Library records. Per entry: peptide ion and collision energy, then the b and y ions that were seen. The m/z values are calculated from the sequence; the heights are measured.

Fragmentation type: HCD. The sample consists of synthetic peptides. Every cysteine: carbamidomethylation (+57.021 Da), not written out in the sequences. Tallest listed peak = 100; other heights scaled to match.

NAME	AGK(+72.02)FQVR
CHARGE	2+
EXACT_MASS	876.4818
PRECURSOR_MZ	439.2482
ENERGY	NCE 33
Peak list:
129.066 | 7 = b2
175.119 | 23 = y1
274.187 | 12 = y2
329.182 | 23 = b3
375.219 | 5 = y5++
402.246 | 25 = y3
403.730 | 1 = y6++
476.250 | 2 = b4
549.314 | 100 = y4
749.430 | 18 = y5
806.452 | 23 = y6

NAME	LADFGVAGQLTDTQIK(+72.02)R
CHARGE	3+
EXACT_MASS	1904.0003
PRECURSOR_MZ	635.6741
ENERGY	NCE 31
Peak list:
175.119 | 16 = y1
185.128 | 5 = b2
244.663 | 1 = y3++
300.155 | 7 = b3
308.692 | 1 = y4++
359.216 | 1 = y5++
375.235 | 5 = y2
416.730 | 4 = y6++
447.224 | 1 = b4
488.319 | 3 = y3
504.245 | 2 = b5
603.314 | 4 = b6
616.378 | 2 = y4
674.351 | 3 = b7
717.425 | 7 = y5
731.372 | 2 = b8
832.452 | 100 = y6
859.431 | 2 = b9
896.465 | 1 = y16++
933.500 | 13 = y7
972.515 | 1 = b10
1046.584 | 4 = y8
1174.643 | 1 = y9
1231.664 | 2 = y10
1289.637 | 1 = b13
1302.701 | 1 = y11

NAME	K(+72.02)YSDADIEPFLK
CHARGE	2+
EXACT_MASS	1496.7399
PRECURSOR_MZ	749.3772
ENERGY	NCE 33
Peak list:
147.113 | 8 = y1
260.197 | 16 = y2
364.187 | 20 = b2
407.265 | 5 = y3
433.201 | 2 = b7++
451.219 | 19 = b3
504.318 | 100 = y4
566.246 | 3 = b4
633.361 | 12 = y5
637.283 | 2 = b5
746.445 | 13 = y6
752.310 | 4 = b6
861.472 | 11 = y7
865.394 | 1 = b7
932.509 | 17 = y8
994.436 | 3 = b8
1047.536 | 14 = y9
1134.568 | 69 = y10
1238.558 | 1 = b10
1297.631 | 16 = y11

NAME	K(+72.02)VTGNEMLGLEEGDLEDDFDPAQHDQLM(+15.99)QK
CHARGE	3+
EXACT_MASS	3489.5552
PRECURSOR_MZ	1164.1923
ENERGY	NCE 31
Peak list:
138.089 | 2 = y2++
147.113 | 20 = y1
201.123 | 12 = b3++
275.171 | 25 = y2
300.192 | 100 = b2
401.239 | 63 = b3
422.207 | 10 = y3
458.261 | 40 = b4
501.750 | 7 = b9++
522.251 | 3 = y8++
535.291 | 11 = y4
572.304 | 12 = b5
606.296 | 90 = y10++
663.349 | 11 = y5
663.809 | 5 = y11++
701.346 | 15 = b6
737.343 | 15 = y12++
778.376 | 1 = y6
794.857 | 1 = y13++
915.435 | 9 = y7
945.471 | 2 = b8
1211.584 | 8 = y10
1473.679 | 2 = y12

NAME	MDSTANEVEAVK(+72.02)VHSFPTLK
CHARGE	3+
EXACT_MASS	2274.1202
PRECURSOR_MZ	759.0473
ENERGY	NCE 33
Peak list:
147.113 | 30 = y1
247.075 | 97 = b2
260.197 | 25 = y2
334.107 | 27 = b3
361.245 | 10 = y3
415.232 | 9 = y7++
435.154 | 5 = b4
458.297 | 94 = y4
464.766 | 5 = y8++
564.824 | 17 = y9++
605.366 | 36 = y5
614.358 | 22 = y10++
649.877 | 31 = y11++
692.398 | 53 = y6
714.398 | 38 = y12++
749.277 | 7 = b7
763.932 | 54 = y13++
828.454 | 12 = y14++
829.457 | 100 = y7
885.475 | 19 = y15++
920.994 | 12 = y16++
928.525 | 68 = y8
971.518 | 10 = y17++
1128.641 | 89 = y9
1227.710 | 47 = y10
1298.747 | 61 = y11
1427.789 | 56 = y12
1526.858 | 29 = y13
1655.900 | 6 = y14